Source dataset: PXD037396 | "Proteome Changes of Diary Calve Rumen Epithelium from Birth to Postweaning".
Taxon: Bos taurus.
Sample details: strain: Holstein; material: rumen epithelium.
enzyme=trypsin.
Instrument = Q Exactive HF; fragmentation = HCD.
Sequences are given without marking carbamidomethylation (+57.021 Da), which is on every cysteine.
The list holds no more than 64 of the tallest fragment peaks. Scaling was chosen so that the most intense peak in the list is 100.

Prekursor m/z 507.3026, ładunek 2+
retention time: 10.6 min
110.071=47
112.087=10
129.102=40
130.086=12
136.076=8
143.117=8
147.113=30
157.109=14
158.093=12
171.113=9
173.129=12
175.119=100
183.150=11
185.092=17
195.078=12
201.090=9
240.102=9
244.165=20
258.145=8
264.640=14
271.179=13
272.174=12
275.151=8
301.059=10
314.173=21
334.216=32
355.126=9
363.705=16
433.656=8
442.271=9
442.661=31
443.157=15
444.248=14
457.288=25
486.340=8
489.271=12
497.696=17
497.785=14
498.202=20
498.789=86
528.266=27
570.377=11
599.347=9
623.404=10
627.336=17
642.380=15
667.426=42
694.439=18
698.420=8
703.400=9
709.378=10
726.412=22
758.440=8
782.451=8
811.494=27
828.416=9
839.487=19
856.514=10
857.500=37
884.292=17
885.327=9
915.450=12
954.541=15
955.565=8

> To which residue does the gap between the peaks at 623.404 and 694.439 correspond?
The match is alanine (A): gap 71.035, residue mass 71.037.

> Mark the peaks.
175.119  y1 +R
486.340  y4 +VVL
623.404  y5 +H
694.439  y6 +A
857.500  y7 +Y
528.266  b4
264.640  b4++
627.336  b5 +V
314.173  b5++
726.412  b6 +V
363.705  b6++
839.487  b7 +L
157.109  y1-H2O
158.093  y1-NH3
271.179  y2-NH3
709.378  b6-NH3
811.494  a7
498.789  p-NH3++
110.071  H immonium
112.087  R-NH3 immonium
136.076  Y immonium

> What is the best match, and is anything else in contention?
{"RYAHVVLR": "high, 99%"}

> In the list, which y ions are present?
y1, y4, y5, y6 and y7.

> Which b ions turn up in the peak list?
b4, b5, b6 and b7.

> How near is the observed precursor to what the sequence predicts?
The mass error is -2.4 ppm, as the calculated m/z is 507.3038.

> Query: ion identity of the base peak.
m/z 175.119: y1, the last residue (R), charge 1+.